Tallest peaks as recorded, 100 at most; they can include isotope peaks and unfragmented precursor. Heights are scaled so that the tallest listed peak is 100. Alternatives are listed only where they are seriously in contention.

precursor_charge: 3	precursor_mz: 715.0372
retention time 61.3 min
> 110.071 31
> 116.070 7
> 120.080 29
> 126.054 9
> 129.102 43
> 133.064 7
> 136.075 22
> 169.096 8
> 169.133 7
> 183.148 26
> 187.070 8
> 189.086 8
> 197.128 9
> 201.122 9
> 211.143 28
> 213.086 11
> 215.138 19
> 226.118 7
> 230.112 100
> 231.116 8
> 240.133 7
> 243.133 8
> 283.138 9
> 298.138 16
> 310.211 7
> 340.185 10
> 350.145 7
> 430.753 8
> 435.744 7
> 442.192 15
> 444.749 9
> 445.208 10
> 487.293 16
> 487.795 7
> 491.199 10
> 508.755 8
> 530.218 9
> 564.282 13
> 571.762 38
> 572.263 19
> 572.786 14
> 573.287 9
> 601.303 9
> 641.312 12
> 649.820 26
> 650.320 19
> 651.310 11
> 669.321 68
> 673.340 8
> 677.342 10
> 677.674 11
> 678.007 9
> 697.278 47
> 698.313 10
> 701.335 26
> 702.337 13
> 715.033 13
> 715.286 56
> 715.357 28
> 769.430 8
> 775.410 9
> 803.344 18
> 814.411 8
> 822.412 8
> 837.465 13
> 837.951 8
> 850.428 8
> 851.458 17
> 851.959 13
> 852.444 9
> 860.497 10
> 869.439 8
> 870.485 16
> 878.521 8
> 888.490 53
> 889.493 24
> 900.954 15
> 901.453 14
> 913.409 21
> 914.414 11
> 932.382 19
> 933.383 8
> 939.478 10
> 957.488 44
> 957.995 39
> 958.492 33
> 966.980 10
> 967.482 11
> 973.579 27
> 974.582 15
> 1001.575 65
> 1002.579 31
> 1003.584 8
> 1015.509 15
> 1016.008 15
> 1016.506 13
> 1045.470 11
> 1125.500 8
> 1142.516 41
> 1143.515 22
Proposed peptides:
1. LPSFRVSTLPLESHHPDPN, probability 99%
Share of listed intensity explained: 60%
Protein: Microtubule-associated serine/threonine-protein kinase 4 (MAST4, O15021)
Protein's organism: Homo sapiens
Peak assignments:
110.071  imm. H
120.080  imm. F
183.148  a2
189.086  internal ST
197.128  internal TL-H2O
211.143  b2
213.086  y2-NH3
215.138  internal TL
230.112  y2
231.116  y2 iso1
243.133  internal LE
340.185  internal PLE
350.145  y6-NH3++
435.744  b8-H2O++
442.192  y4
444.749  b8++
491.199  internal ESHH
571.762  y10++
572.263  y10++ iso1
677.342  y18+++
677.674  y18+++ iso1
678.007  y18+++ iso2
701.335  internal PLESHH
702.337  internal PLESHH iso1
715.033  p+++
769.430  b7-H2O
803.344  y7
851.458  b15++
851.959  b15++ iso1
860.497  a8
870.485  b8-H2O
888.490  b8
889.493  b8 iso1
932.382  y8
933.383  y8 iso1
957.488  b17++
957.995  b17++ iso1
958.492  b17++ iso2
966.980  y17++
967.482  y17++ iso1
973.579  a9
974.582  a9 iso1
1001.575  b9
1002.579  b9 iso1
1003.584  b9 iso2
1015.509  y18++
1016.008  y18++ iso1
1016.506  y18++ iso2
1045.470  y9
1125.500  y10-NH3
1142.516  y10
1143.515  y10 iso1

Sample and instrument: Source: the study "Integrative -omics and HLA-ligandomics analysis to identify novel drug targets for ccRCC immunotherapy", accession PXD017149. Source species: Homo sapiens. Protease treatment was omitted before the peptides were measured. MS2 spectra: HCD, acquired on LTQ Orbitrap.